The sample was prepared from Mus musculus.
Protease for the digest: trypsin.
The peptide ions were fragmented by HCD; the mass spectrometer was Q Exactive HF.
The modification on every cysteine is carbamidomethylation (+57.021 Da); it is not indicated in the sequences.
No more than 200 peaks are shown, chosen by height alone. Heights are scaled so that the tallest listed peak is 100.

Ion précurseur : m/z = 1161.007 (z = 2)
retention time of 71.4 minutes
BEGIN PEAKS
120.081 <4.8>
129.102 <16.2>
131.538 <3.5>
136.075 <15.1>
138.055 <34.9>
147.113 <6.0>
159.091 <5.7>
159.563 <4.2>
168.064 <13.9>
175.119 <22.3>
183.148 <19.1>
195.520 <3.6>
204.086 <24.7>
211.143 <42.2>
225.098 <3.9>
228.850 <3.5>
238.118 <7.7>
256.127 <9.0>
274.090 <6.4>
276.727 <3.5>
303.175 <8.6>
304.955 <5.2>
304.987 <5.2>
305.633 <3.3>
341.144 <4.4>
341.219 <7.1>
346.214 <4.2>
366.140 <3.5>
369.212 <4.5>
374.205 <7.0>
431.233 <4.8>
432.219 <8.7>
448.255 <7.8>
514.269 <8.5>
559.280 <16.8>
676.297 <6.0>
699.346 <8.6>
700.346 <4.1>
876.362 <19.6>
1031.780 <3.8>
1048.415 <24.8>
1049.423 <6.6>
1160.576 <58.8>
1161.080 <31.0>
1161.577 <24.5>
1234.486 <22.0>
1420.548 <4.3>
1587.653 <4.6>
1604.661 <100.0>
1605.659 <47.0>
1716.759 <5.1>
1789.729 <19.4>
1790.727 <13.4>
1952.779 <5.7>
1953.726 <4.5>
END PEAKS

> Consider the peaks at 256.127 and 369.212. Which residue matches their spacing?
Subtraction gives 113.085, which matches the residue mass of leucine or isoleucine (L/I) (113.084).

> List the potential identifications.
{"GTPLYGQPSWWGDAEEDEQR": 0.99}

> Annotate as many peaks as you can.
1604.661: y13, 1605.659: y13 isotope, 211.143: PL internal, 1048.415: y9, 175.119: y1, 1234.486: y10, 876.362: y7, 1789.729: y15, 183.148: PL-CO internal, 559.280: PLYGQ internal, 136.075: imm Y, 1790.727: y15 isotope, 256.127: b3, 432.219: y3, 699.346: b7-H2O, 303.175: y2, 514.269: b5-H2O, 238.118: b3-H2O, 341.219: a4, 374.205: PLY internal, 1049.423: y9 isotope, 676.297: y5, 159.091: imm W, 1952.779: y16, 1587.653: y13-NH3, 369.212: b4, 1420.548: y11, 700.346: b7-H2O isotope

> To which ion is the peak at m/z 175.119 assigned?
Peak at m/z 175.119, assigned y1: the last residue (R), charge 1+.